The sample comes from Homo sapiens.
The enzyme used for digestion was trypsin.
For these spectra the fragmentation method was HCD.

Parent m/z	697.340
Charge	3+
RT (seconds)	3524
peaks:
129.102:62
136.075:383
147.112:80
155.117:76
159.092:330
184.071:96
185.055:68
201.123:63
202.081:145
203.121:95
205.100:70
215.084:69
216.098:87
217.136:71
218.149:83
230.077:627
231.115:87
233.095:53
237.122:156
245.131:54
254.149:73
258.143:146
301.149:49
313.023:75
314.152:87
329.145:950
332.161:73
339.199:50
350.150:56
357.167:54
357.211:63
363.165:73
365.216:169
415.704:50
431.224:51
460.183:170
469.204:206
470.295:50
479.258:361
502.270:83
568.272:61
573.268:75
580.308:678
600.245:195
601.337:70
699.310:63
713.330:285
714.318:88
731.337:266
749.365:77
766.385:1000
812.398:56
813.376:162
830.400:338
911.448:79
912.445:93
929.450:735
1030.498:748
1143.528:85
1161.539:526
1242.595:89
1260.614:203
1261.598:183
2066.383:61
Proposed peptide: NDVMLSAVVMTYWTNFAK [high]
Matched intensity: 85% | Cleavages seen: 15 of 17 | Precursor neutral mass: 2088.998 Da | Order not fixed by the main ion series: N1-D2, S6-A7
What each peak is:
147.11 → y1
218.15 → y2
365.22 → y3
479.26 → y4
580.31 → y5
766.39 → y6
929.45 → y7
1030.50 → y8
1161.54 → y9
1260.61 → y10
230.08 → b2
329.15 → b3
460.18 → b4
573.27 → b5
731.34 → b7
830.40 → b8
129.10 → y1-H2O
201.12 → y2-NH3
749.37 → y6-NH3
1143.53 → y9-H2O
1242.60 → y10-H2O
713.33 → b7-H2O
714.32 → b7-NH3
812.40 → b8-H2O
813.38 → b8-NH3
912.45 → b9-NH3
202.08 → a2
301.15 → a3
203.12 → int(VM-CO)
205.10 → int(MT-CO)
215.08 → int(MT-H2O)
216.10 → int(TN)
217.14 → int(ML-CO)
231.12 → int(VM)
233.10 → int(MT)
245.13 → int(ML)
258.14 → int(SAV)
314.15 → int(MLS-H2O)
332.16 → int(MLS)
350.15 → int(YW)
357.21 → int(SAVV)
363.17 → int(TNF)
136.08 → imm Y
159.09 → imm W